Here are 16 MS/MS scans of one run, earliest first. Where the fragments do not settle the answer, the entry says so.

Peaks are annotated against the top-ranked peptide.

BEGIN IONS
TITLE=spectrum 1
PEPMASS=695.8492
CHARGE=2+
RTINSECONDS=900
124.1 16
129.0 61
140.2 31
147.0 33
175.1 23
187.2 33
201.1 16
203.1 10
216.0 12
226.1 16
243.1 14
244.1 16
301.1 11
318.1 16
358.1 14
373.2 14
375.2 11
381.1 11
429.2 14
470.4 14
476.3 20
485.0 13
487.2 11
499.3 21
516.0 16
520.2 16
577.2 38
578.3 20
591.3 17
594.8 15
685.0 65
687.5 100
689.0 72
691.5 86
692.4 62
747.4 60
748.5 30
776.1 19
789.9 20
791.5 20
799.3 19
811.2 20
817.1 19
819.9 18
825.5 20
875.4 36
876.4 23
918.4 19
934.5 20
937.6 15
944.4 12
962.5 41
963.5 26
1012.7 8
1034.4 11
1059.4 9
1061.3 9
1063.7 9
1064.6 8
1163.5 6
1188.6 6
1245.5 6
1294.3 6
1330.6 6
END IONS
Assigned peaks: 175.1: y1+ +R, 375.2: y3+ +SI, 476.3: y4+ +T, 577.2: y5+ +T, 747.4: y7+ +GL, 875.4: y8+ +Q, 962.5: y9+ +S, 187.2: b2+ +AD, 301.1: b3+ +N, 429.2: b4+ +Q, 358.1: y3-NH3+, 499.3: b5-NH3+, 1188.6: a12+, 748.5: y7+ M+1, 876.4: y8+ M+1, 963.5: y9+ M+1
Hits:
#1 ADNQSQGLTTSIR (confidence 99%)
Chemical formula: C55H95N19O23; Calculated monoisotopic mass: 1389.6848 Da; Source protein: Kelch-like protein 29 (Klhl29, Q80T74); Neutral mass: 1389.684 Da

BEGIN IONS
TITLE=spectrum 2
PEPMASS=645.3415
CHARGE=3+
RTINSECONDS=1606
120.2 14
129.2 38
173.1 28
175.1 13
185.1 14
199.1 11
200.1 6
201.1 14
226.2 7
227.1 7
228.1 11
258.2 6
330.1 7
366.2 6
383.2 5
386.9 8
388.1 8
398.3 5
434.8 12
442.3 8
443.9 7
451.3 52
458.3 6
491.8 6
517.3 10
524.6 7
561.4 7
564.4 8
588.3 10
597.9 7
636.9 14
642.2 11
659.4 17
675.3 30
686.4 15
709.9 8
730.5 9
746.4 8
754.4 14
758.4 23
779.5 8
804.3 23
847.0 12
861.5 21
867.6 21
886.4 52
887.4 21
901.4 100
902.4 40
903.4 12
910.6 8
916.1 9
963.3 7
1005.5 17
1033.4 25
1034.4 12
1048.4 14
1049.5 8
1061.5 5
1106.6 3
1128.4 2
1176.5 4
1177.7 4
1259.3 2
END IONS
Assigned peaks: 175.1: y1+ +R, 173.1: y3++ +LG, 686.4: y6+ +VIE, 901.4: y8+ +QS, 451.3: y8++, 1048.4: y9+ +M(+15.99), 524.6: y9++, 886.4: b8+, 1033.4: b9+ +M(+15.99), 517.3: b9++, 442.3: y8-H2O++, 779.5: y14-H2O++, 434.8: b8-H2O++, 887.4: b8+ M+1, 902.4: y8+ M+1, 1034.4: b9+ M+1, 1049.5: y9+ M+1
Hits:
#1 KTENAVSRM(+15.99)QSVIELGR (confidence 55%)
Neutral mass: 1933.003 Da

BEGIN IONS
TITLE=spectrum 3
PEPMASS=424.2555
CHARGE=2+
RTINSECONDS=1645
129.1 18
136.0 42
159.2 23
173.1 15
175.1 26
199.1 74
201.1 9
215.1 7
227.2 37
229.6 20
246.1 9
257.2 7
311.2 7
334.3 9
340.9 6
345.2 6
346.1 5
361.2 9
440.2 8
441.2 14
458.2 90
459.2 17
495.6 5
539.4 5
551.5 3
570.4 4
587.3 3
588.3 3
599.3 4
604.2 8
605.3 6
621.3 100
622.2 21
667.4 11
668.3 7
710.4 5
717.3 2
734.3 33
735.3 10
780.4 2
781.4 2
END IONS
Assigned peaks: 175.1: y1+ +R, 361.2: y3+ +SV, 458.2: y4+ +P, 229.6: y4++, 621.3: y5+ +Y, 311.2: y5++, 734.3: y6+ +L, 227.2: b2+ +IL, 257.2: y2-NH3+, 440.2: y4-H2O+, 441.2: y4-NH3+, 604.2: y5-NH3+, 717.3: y6-NH3+, 199.1: a2+, 136.0: Y immonium, 459.2: y4+ M+1, 622.2: y5+ M+1, 735.3: y6+ M+1
Hits:
#1 ILYPSVR (confidence 98%)
Chemical formula: C40H66N10O10; Calculated monoisotopic mass: 846.4963 Da; Source protein: Diacylglycerol kinase delta (Dgkd, E9PUQ8); Neutral mass: 846.496 Da

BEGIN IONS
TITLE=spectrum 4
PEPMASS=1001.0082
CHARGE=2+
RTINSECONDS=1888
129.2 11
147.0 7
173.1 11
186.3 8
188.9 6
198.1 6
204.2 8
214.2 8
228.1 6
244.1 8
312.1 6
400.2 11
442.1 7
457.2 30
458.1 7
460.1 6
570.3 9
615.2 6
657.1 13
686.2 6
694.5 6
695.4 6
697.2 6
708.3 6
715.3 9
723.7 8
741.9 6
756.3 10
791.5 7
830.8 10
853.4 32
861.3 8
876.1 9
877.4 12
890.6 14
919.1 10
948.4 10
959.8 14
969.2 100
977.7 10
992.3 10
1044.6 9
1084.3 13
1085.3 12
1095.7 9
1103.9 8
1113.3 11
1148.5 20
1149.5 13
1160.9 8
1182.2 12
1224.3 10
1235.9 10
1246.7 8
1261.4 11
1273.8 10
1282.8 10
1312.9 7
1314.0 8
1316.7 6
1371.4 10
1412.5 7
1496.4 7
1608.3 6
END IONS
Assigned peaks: 147.0: y1+ +K, 204.2: y2+ +G, 400.2: y4+ +PV, 457.2: y5+ +G, 570.3: y6+ +I, 756.3: y8+ +VS, 853.4: y9+ +P, 1148.5: b10+, 129.2: a1+ or y1-H2O+, 458.1: y5+ M+1, 1149.5: b10+ M+1
Hits:
#1 RM(+15.99)SDAQVQTDPVSIGPVGK (confidence 90%)
Chemical formula: C83H141N25O30S; Calculated monoisotopic mass: 1999.9997 Da; Source protein: Breast carcinoma-amplified sequence 1 homolog (Bcas1, Q80YN3); Neutral mass: 2000.002 Da

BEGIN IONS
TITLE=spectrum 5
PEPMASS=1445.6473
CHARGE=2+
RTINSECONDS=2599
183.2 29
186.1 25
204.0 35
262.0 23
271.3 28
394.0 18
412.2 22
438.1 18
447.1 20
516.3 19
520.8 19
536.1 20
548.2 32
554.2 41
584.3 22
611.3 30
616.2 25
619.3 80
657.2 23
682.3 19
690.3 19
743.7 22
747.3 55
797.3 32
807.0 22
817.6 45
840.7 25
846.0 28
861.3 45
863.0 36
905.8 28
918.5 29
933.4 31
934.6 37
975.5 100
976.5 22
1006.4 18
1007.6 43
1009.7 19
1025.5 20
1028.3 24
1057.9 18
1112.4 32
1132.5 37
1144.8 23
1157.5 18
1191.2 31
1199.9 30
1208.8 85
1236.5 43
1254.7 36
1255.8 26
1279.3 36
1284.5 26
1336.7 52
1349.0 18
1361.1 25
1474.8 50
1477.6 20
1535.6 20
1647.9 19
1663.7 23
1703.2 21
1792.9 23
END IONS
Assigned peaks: 262.0: y2+ +SR, 447.1: y5+ +GGA, 548.2: y6+ +T, 619.3: y7+ +A, 690.3: y8+ +A, 747.3: y9+ +G, 933.4: y11+ +GE, 1336.7: y16+, 1535.6: y18+ +AQ, 1663.7: y20+ +GA, 1792.9: y21+ +E, 412.2: b5+, 554.2: b7+ +AA, 797.3: b10+ +TAA, 1284.5: b15+, 394.0: b5-H2O+
Hits:
#1 GPEGAAATAAGEDEGAAQGAAGFGEGAATGGASR (confidence 99%)
Chemical formula: C116H180N38O49; Calculated monoisotopic mass: 2889.2761 Da; Source protein: GNAS complex locus (Gnas, A0A571BE38); Neutral mass: 2889.280 Da

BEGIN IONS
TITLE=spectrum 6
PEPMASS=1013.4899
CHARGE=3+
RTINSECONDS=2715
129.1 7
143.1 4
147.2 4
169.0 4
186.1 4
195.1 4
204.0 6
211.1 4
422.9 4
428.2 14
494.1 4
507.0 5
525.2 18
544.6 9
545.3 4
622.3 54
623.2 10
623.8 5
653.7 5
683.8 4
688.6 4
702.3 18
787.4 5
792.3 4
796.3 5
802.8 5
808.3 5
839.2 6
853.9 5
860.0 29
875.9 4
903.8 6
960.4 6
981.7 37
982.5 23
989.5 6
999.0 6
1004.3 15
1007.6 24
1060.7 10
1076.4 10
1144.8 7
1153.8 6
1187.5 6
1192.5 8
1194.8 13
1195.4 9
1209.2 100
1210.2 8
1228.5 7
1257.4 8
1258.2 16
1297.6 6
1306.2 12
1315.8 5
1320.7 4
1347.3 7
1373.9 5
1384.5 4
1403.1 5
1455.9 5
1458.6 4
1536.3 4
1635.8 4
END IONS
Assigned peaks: 147.2: y1+ +K, 428.2: y4+ +PPS, 525.2: y5+ +P, 622.3: y6+ +P, 1076.4: y11+, 1320.7: y13+ +ED, 1635.8: y16+ +VTD, 875.9: y17++ +D, 422.9: b7++, 544.6: b9++ +ED, 702.3: b12++ +LSD, 860.0: b15++ +VTD, 981.7: b17++ +ED, 1209.2: b22++, 1257.4: b23++ +P, 1306.2: b24++ +P, 1403.1: b26++ +PP, 129.1: y1-H2O+, 1007.6: precursor-H2O+++, 623.2: y6+ M+1
Hits:
#1 MGRFPVREDLSDVTDEDTGPAQPPPPSK (confidence 99%)
Chemical formula: C130H204N36O46S; Calculated monoisotopic mass: 3037.4451 Da; Source protein: Rab-like protein 6 (Rabl6, Q5U3K5); Neutral mass: 3037.448 Da

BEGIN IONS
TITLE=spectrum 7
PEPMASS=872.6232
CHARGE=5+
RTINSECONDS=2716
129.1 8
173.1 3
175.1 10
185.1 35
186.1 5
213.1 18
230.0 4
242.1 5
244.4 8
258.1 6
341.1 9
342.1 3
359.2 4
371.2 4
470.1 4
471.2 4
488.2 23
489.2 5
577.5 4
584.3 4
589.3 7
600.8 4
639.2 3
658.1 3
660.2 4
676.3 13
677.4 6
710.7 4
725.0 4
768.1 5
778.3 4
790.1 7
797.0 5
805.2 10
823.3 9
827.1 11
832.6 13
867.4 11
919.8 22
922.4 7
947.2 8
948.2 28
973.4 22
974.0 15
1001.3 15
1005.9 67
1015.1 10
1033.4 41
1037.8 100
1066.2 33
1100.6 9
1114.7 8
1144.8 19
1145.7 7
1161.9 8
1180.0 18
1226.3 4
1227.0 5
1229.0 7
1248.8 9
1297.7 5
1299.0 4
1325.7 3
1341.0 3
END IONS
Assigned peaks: 175.1: y1+ +R, 488.2: y4+ +PTD, 589.3: y5+ +T, 676.3: y6+ +S, 867.4: y16++, 1015.1: y19++ +ASH, 1144.8: y22++ +SGD, 1180.0: y23++ +A, 1248.8: y24++ +H, 832.6: y24+++, 213.1: b2+ +VL, 341.1: b3+ +Q, 1001.3: b17++, 1161.9: b32+++, 471.2: y4-NH3+, 185.1: a2+, 489.2: y4+ M+1, 677.4: y6+ M+1
Hits:
#1 VLQETILVEERHVMSVHASGDASHTARDEVDAAESTPTDR (confidence 90%)
Chemical formula: C180H292N56O68S; Calculated monoisotopic mass: 4358.0833 Da; Source protein: Band 4.1-like protein 3 (Epb41l3, Q9WV92); Neutral mass: 4358.080 Da

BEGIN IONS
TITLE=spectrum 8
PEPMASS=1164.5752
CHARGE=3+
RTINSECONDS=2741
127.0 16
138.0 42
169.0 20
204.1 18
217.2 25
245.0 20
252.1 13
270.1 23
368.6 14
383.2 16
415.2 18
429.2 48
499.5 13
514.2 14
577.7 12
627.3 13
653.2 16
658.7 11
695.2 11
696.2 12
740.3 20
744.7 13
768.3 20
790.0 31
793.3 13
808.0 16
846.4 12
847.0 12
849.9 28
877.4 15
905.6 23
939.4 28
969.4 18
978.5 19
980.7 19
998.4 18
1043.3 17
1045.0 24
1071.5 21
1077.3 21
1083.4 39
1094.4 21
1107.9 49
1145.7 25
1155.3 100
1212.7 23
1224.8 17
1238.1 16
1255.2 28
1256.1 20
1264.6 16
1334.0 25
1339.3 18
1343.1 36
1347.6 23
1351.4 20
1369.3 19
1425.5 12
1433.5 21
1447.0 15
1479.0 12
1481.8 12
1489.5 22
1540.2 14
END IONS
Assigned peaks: 138.0: y2++ +QK, 429.2: y4+ +PG, 653.2: y6+ +SH, 768.3: y7+ +D, 1094.4: y10+ +VQV, 1481.8: y14+, 790.0: y15++ +P, 877.4: y17++ +SS, 905.6: y18++ +G, 998.4: y20++ +SV, 695.2: y21+++ +S, 1369.3: y27++, 1433.5: y29++ +GA, 1489.5: y30++ +L, 1540.2: y31++ +T, 1083.4: y33+++ +PA, 245.0: b2+ +IM, 514.2: b5+ +PAT, 627.3: b6+ +L, 978.5: y9-NH3+, 217.2: a2+, 1155.3: y23++ or b24-H2O++
Hits:
#1 IMPATLGATQAQPESSVGSSPSQTAVQVDSHPGQK (confidence 90%)
Chemical formula: C146H239N43O54S; Calculated monoisotopic mass: 3490.6998 Da; Source protein: BRD4-interacting chromatin-remodeling complex-associated protein-like (Bicral, Q8CHH5); Neutral mass: 3490.704 Da

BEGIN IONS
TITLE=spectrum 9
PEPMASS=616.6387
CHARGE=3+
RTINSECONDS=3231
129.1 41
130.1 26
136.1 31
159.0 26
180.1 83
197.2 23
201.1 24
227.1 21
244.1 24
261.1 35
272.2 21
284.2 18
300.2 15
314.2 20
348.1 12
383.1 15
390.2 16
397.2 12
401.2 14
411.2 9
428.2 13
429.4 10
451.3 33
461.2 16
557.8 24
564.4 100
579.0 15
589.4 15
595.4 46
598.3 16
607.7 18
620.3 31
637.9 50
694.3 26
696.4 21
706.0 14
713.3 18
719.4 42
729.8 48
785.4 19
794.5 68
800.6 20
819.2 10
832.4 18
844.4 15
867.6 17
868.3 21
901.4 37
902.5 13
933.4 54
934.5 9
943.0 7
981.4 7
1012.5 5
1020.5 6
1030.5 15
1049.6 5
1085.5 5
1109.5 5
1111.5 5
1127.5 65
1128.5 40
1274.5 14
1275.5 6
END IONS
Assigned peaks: 844.4: y6+, 901.4: y7+ +G, 451.3: y7++, 1030.5: y8+ +E, 1127.5: y9+ +P, 564.4: y9++, 1274.5: y10+ +F, 637.9: y10++, 729.8: y12++ +AL, 794.5: y13++ +E, 868.3: y14++ +M(+15.99), 579.0: y14+++, 261.1: b2+ +LM(+15.99), 390.2: b3+ +E, 461.2: b4+ +A, 129.1: y1-H2O+, 1012.5: y8-H2O+, 1109.5: y9-H2O+, 785.4: y13-H2O++, 694.3: y11++ or b12++, 159.0: W immonium, 902.5: y7+ M+1, 1128.5: y9+ M+1, 1275.5: y10+ M+1
Hits:
#1 LM(+15.99)EALFPEGPERWEK (confidence 99%)
Chemical formula: C84H126N20O25S; Calculated monoisotopic mass: 1846.8924 Da; Source protein: Rho guanine nucleotide exchange factor 2 (Arhgef2, Q60875); Neutral mass: 1846.894 Da

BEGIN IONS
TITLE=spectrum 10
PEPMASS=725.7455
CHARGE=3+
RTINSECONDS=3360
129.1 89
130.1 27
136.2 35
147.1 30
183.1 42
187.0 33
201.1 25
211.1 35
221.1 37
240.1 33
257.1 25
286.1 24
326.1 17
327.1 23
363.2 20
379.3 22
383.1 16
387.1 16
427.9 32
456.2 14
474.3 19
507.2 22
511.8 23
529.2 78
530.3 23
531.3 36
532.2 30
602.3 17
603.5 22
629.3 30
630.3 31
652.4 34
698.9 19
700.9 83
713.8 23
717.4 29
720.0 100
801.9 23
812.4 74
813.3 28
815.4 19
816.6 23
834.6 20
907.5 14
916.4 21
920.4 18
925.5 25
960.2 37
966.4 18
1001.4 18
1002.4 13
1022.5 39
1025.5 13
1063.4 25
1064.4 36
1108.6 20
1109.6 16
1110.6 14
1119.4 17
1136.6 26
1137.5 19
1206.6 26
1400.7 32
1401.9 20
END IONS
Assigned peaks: 147.1: y1+ +K, 529.2: y5+, 363.2: y7++ +PV, 812.4: y8+ +S, 925.5: y9+ +L, 1022.5: y10+ +P, 511.8: y10++, 1206.6: y12+ +PS, 652.4: y13++ +P, 1400.7: y14+ +P, 700.9: y14++, 960.2: y19++, 257.1: b2+ +QQ, 326.1: b3-H2O+, 327.1: b3-NH3+, 629.3: b6-H2O+, 129.1: y1-H2O+ or b2++, 815.4: b16-NH3++ or b16-H2O++, 916.4: y18++ or b18++, 720.0: precursor-H2O+++, 530.3: y5+ M+1, 813.3: y8+ M+1, 1401.9: y14+ M+1
Hits:
#1 QQSFGVKPPPSPLSPVPSVVK (confidence 99%)
Chemical formula: C101H163N25O28; Calculated monoisotopic mass: 2174.2099 Da; Source protein: Ras association (RalGDS/AF-6) and pleckstrin homology domains 1 (Raph1, F2Z3U3); Neutral mass: 2174.215 Da

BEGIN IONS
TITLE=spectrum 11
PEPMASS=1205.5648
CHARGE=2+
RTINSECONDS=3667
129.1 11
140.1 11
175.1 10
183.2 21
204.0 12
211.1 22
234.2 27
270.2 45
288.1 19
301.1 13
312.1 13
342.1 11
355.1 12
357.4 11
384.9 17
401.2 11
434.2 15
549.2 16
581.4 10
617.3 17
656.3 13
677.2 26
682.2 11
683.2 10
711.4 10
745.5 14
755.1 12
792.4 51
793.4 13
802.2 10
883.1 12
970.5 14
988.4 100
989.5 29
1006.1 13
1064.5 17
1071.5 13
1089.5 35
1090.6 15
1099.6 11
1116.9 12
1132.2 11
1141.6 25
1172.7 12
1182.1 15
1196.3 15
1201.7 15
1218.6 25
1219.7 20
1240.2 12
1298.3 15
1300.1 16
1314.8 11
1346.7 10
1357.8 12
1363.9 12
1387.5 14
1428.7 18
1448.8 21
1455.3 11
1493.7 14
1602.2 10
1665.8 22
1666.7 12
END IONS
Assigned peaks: 234.2: y2+ +SK, 434.2: y4+ +TV, 549.2: y5+ +D, 677.2: y6+ +Q, 792.4: y7+ +D, 988.4: y9+ +PV, 1089.5: y10+ +T, 1218.6: y11+ +E, 1346.7: y12+ +Q, 1493.7: y13+ +F, 1665.8: y15+ +GD, 175.1: b2+ +SS, 288.1: b3+ +L, 401.2: b4+ +L, 617.3: b6+ +DT, 745.5: b7+ +Q, 802.2: b8+ +G, 1064.5: b10+ +DF, 129.1: y1-H2O+, 1071.5: y10-H2O+, 270.2: b3-H2O+, 793.4: y7+ M+1, 989.5: y9+ M+1, 1090.6: y10+ M+1, 1219.7: y11+ M+1, 1666.7: y15+ M+1
Hits:
#1 SSLLDTQGDFQETPVDQDTVSK (confidence 99%)
Chemical formula: C101H160N26O42; Calculated monoisotopic mass: 2409.1183 Da; Source protein: SANT and BTB domain regulator of class switch recombination (Sanbr, Q68FF0); Neutral mass: 2409.115 Da

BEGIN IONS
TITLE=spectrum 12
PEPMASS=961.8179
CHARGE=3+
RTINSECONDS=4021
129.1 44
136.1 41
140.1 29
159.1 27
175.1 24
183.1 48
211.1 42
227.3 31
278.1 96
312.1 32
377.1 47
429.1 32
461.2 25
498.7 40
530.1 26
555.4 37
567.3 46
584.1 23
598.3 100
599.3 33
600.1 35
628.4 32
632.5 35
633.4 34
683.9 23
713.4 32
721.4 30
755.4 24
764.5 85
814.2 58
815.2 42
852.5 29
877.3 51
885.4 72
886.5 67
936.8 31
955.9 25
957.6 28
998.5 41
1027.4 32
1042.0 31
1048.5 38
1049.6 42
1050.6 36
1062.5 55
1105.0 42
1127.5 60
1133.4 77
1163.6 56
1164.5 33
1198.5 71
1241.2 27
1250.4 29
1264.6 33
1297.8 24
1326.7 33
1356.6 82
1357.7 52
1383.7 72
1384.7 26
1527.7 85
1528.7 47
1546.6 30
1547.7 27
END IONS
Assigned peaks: 598.3: y6+, 713.4: y7+ +D, 885.4: y9+ +AT, 998.5: y10+ +L, 1527.7: y15+, 764.5: y15++, 1127.5: b11+, 1198.5: b12+ +A, 628.4: b13++ +G, 1356.6: b14+ +T, 129.1: y1-H2O+, 755.4: y15-H2O++, 955.9: precursor-H2O+++, 599.3: y6+ M+1, 1357.7: b14+ M+1, 1528.7: y15+ M+1
Hits:
#1 M(+15.99)GPPGRESVSLAGTPSDETLATDPLGLAK (confidence 85%)
Chemical formula: C122H203N33O45S; Calculated monoisotopic mass: 2882.4332 Da; Source protein: Liprin-alpha-3 (Ppfia3, P60469); Neutral mass: 2882.432 Da

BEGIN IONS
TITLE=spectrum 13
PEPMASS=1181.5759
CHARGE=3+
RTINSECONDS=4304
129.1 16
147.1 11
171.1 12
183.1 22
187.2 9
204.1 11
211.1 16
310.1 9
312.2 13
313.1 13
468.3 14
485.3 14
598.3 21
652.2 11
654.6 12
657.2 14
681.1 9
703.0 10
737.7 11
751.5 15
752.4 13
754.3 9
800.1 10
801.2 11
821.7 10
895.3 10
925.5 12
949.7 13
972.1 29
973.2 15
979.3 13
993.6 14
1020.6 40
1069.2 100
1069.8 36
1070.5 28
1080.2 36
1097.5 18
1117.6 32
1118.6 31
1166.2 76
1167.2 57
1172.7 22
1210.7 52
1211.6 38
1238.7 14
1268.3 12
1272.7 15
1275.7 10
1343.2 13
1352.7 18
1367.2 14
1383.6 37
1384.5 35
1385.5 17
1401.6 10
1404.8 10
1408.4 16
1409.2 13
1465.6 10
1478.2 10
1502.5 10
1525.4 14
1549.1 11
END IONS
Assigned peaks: 1069.8: y18++, 1020.6: y27+++, 171.1: b2+ +GL, 598.3: b6+, 1097.5: b11+, 1210.7: b12+ +L, 654.6: b13++ +P, 1404.8: b14+ +P, 703.0: b14++, 751.5: b15++ +P, 800.1: b16++ +P, 925.5: b26+++, 485.3: b5+ or b10++, 1211.6: b12+ M+1
Hits:
#1 GLDQALKEGGKLPPPPPPSYDPDYIQCPYCQR (confidence 90%)
Chemical formula: C159H240N40O48S2; Calculated monoisotopic mass: 3541.7010 Da; Source protein: Zinc finger C2HC domain-containing protein 1A (Zc2hc1a, Q8BJH1); Neutral mass: 3541.706 Da

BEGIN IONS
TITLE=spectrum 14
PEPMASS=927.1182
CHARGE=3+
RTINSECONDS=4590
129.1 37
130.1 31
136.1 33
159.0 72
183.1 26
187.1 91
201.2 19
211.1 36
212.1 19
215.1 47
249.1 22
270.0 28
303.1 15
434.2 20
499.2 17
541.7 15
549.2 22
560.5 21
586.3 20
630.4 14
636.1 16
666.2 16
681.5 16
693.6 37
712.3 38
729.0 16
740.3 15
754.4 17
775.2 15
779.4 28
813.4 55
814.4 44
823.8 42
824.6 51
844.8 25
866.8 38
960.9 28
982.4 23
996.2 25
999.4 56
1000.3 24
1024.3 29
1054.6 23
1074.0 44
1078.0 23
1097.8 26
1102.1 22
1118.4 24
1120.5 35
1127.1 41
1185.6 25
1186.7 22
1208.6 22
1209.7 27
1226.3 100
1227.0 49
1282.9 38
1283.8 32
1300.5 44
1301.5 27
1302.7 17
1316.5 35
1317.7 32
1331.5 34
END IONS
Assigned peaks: 303.1: y2+ +RK, 1120.5: y9+, 996.2: y16++, 1127.1: y18++ +FD, 1226.3: y20++ +PT, 1282.9: y21++ +N, 215.1: b2+ +TL, 960.9: b16++, 129.1: y1-H2O+, 187.1: a2+, 499.2: a5+, 1316.5: b11+ or y11+, 136.1: Y immonium
Hits:
#1 TLNPTFDENFHFPVPYEELADRK (confidence 90%)
Chemical formula: C128H183N31O39; Calculated monoisotopic mass: 2778.3289 Da; Source protein: Synaptotagmin-6 (Syt6, Q9R0N8); Neutral mass: 2778.333 Da

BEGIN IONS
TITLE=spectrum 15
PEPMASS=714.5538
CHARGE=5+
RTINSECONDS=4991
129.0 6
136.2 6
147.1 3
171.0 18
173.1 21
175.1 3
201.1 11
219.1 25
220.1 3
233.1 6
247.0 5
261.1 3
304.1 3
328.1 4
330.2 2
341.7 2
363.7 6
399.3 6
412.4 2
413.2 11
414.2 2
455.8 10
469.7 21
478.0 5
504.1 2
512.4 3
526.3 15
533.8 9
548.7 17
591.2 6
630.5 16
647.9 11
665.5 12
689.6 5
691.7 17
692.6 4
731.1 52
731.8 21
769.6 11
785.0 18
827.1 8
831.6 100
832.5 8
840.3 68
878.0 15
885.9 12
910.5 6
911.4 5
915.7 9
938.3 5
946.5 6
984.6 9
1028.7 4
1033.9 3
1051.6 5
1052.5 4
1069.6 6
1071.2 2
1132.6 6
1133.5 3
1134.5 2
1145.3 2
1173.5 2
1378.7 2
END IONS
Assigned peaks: 175.1: y1+ +R, 330.2: y5++, 910.5: y8+ +PPG, 455.8: y8++, 533.8: y9++ +R, 647.9: y11++ +LD, 731.1: y18+++, 769.6: y19+++ +D, 840.3: y21+++ +PD, 878.0: y22+++ +L, 915.7: y23+++ +I, 247.0: b2+ +DM, 304.1: b3+ +G, 363.7: b6++ +EHR, 413.2: b7++ +V, 938.3: b8+ +I, 469.7: b8++, 1051.6: b9+ +L, 526.3: b9++, 1069.6: b18++, 219.1: a2+, 136.2: Y immonium, 1052.5: b9+ M+1
Hits:
#1 DMGEHRVILPDDVRDFIEHLDRPPGSSYFR (confidence 99%)
Chemical formula: C157H238N46O48S; Calculated monoisotopic mass: 3567.7317 Da; Source protein: Rab-like protein 6 (Rabl6, Q5U3K5); Neutral mass: 3567.733 Da

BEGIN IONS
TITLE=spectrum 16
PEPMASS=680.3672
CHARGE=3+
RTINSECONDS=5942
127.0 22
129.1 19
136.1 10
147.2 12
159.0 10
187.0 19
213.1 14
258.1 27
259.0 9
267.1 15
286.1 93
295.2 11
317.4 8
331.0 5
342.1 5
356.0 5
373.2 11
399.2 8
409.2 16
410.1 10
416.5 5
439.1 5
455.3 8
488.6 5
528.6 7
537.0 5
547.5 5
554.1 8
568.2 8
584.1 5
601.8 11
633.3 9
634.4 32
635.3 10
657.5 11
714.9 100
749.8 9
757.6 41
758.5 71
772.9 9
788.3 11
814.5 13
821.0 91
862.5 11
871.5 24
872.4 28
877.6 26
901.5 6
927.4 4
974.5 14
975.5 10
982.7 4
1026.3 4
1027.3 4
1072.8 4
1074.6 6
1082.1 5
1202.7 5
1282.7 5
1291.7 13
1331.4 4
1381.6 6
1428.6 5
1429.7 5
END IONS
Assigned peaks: 147.2: y1+ +K, 373.2: y3+ +LL, 187.0: y3++, 788.3: y7+, 974.5: y8+ +W, 1202.7: y10+ +EV, 601.8: y10++, 1428.6: y12+ +PE, 714.9: y12++, 821.0: y14++ +PD, 877.6: y15++ +I, 286.1: b2+ +VW, 399.2: b3+ +I, 129.1: y1-H2O+, 657.5: y11-H2O++, 258.1: a2+, 159.0: W immonium, 975.5: y8+ M+1, 1429.7: y12+ M+1
Hits:
#1 VWIPDPEEVWKSAELLK (confidence 99%)
Chemical formula: C97H147N21O27; Calculated monoisotopic mass: 2038.0775 Da; Source protein: Unconventional myosin-Va (Myo5a, Q99104); Neutral mass: 2038.080 Da

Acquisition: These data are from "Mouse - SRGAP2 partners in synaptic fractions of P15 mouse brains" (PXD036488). Derived from Mus musculus. Sample details: strain: Swiss; material: brain synaptic membrane fraction; time: postnatal day 15; extract: co-immunoprecipitation, on-bead tryptic digest. Proteins were cut into peptides with trypsin. Which instrument and fragmentation? Orbitrap Fusion and HCD. MS2 resolution: low (0.5 m/z tolerance).